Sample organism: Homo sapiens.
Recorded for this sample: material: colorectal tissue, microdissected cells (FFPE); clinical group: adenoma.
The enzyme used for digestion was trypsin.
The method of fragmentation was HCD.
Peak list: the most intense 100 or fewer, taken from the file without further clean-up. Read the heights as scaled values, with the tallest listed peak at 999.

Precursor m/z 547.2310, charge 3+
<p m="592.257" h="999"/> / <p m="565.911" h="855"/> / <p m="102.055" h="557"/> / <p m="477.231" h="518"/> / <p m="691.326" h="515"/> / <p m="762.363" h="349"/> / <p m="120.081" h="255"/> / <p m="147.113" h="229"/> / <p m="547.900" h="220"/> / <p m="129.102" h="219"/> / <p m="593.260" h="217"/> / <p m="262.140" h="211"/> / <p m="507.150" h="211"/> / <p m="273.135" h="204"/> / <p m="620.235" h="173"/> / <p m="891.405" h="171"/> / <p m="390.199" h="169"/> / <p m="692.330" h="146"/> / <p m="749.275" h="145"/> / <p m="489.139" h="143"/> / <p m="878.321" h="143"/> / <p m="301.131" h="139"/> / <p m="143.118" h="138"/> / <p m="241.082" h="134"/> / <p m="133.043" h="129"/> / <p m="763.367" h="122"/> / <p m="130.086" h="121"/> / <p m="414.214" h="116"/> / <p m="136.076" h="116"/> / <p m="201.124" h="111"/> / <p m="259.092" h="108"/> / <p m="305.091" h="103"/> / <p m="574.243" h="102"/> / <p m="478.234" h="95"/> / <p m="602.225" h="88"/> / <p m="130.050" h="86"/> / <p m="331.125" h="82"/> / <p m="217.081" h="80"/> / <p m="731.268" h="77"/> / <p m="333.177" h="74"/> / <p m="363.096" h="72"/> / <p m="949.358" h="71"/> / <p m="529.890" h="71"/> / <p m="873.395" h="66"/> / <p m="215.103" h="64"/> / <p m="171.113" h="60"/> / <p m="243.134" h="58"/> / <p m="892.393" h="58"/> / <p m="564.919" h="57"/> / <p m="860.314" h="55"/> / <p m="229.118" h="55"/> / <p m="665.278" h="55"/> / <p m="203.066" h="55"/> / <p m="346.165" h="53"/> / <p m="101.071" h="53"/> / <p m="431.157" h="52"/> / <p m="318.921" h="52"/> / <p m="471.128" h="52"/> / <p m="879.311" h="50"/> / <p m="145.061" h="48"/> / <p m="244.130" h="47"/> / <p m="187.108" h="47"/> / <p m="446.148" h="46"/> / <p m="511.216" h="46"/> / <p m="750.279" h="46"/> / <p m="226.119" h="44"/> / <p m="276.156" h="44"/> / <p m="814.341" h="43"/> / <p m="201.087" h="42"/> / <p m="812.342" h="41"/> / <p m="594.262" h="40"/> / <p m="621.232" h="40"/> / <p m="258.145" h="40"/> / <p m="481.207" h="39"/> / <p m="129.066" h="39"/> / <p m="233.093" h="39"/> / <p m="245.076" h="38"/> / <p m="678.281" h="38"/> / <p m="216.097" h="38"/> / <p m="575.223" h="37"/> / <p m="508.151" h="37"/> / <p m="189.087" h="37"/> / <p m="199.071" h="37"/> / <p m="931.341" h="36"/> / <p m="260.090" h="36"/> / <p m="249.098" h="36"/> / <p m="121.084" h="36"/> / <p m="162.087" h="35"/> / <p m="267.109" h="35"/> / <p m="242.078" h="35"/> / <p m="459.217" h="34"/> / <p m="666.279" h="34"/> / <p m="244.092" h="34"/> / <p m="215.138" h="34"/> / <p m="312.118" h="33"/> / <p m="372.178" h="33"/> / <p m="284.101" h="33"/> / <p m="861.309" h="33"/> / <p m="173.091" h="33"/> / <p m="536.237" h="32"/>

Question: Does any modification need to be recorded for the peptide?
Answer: Yes, the peptide is modified: carbamidomethylation on C3.

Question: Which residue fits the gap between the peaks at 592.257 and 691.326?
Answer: Between the peaks lies a gap of 99.069, matching valine (V), for which the residue mass is 99.068.

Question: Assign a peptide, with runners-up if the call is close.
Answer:
1. SGC[+57.0215]SDLEEAVDSGADK (99%)

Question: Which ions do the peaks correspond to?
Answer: 101.071 (internal GA-CO), 102.055 (imm. E), 129.066 (internal GA), 129.102 (y1-H2O), 130.086 (y1-NH3), 133.043 (imm. C(cam)), 143.118 (internal AV-CO), 145.061 (b2), 147.113 (y1), 171.113 (internal AV), 173.091 (internal EA-CO), 187.108 (internal VD-CO), 201.087 (internal EA), 201.124 (internal DL-CO), 203.066 (internal SD), 215.103 (internal VD), 215.138 (internal LE-CO), 216.097 (internal SGA), 229.118 (internal DL), 241.082 (internal EE-H2O), 242.078 (internal DSG-H2O), 243.134 (internal LE), 244.092 (internal GAD), 244.130 (y2-H2O), 259.092 (internal EE), 260.090 (internal DSG), 262.140 (y2), 305.091 (b3), 331.125 (internal DSGA), 333.177 (y3), 346.165 (y7 2+), 363.096 (internal C[+57.0215]SD), 372.178 (internal LEE), 390.199 (y4), 459.217 (y5-H2O), 477.231 (y5), 478.234 (y5 isotope), 489.139 (b5-H2O), 507.150 (b5), 508.151 (b5 isotope), 574.243 (y6-H2O), 592.257 (y6), 593.260 (y6 isotope), 594.262 (y6 2nd isotope), 602.225 (b6-H2O), 620.235 (b6), 691.326 (y7), 692.330 (y7 isotope), 731.268 (b7-H2O), 749.275 (b7), 750.279 (b7 isotope), 762.363 (y8), 763.367 (y8 isotope), 860.314 (b8-H2O), 873.395 (y9-H2O), 878.321 (b8), 891.405 (y9), 931.341 (b9-H2O), 949.358 (b9)

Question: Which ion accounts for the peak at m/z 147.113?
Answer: m/z 147.113, ion y1, the last residue (K), charge 1+.